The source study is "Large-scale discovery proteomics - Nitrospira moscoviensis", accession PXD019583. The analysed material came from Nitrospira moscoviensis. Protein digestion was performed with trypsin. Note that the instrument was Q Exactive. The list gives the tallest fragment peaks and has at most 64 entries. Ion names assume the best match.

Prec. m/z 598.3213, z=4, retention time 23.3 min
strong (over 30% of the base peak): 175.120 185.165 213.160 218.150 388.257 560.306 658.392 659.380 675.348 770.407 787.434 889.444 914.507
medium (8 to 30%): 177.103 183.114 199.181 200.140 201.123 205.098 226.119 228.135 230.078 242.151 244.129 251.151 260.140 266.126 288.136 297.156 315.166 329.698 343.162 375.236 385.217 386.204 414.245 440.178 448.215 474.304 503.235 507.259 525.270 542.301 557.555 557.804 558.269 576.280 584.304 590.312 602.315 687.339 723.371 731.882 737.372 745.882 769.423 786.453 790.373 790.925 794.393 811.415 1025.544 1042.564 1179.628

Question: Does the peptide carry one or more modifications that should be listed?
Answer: Modifications to report: none.

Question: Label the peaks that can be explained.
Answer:
218.150: y2 +AK
388.257: y4 +GI
560.306: y6 +GD
659.380: y7 +V
787.434: y8 +Q
205.098: b2 +GF
576.280: b5 +DKQ
675.348: b6 +V
790.373: b7 +D
889.444: b8 +V
745.882: b14++
200.140: y2-H2O
201.123: y2-NH3
769.423: y8-H2O
770.407: y8-NH3
385.217: y8-H2O++
558.269: b5-H2O
737.372: b14-NH3++
177.103: a2
228.135: internal QV
230.078: internal GDG
242.151: internal IQ
244.129: internal DK
343.162: internal QVD

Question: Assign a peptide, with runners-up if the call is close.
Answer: GFDKQVDVKETGSVIQVGDGIAK - 99%
Probable co-eluting peptide: VLTWLHQGAQPSVTVR, charge 3, m/z 598.00; its peaks: y1 175.120, b2 213.160, y3 375.236, y4 474.304, y6 658.392, y7 786.453, y9 914.507, y10 1042.564, y11 1179.628